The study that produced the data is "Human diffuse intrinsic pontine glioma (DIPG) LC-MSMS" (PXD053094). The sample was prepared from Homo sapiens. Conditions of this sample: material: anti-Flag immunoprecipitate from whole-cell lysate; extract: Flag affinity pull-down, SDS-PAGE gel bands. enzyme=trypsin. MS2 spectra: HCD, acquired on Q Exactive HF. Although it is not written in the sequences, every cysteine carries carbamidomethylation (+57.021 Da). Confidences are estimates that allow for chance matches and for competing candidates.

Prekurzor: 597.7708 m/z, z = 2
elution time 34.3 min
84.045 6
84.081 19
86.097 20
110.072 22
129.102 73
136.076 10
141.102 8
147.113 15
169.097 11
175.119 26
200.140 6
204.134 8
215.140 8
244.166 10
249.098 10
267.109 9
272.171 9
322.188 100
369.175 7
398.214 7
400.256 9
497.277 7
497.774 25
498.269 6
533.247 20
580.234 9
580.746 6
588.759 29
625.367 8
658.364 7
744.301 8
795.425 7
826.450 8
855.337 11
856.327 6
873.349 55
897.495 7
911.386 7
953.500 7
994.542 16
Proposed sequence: EHGYDRDFR
Estimated probability: 98%
PTMs: none; Calculated mass: 1193.5214 Da; Cleavages seen: 4 of 8; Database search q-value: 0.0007; Taxon: Homo sapiens; Observed mass: 1193.527 Da; Residues the ladder does not order: G3-D7
Annotation: 84.045: immonium E-H2O; 110.072: immonium H; 136.076: immonium Y; 175.119: y1+; 249.098: b2-H2O+; 267.109: b2+; 322.188: y2+; 533.247: y8++; 588.759: p-H2O++; 855.337: b7-H2O+; 856.327: b7-NH3+; 873.349: b7+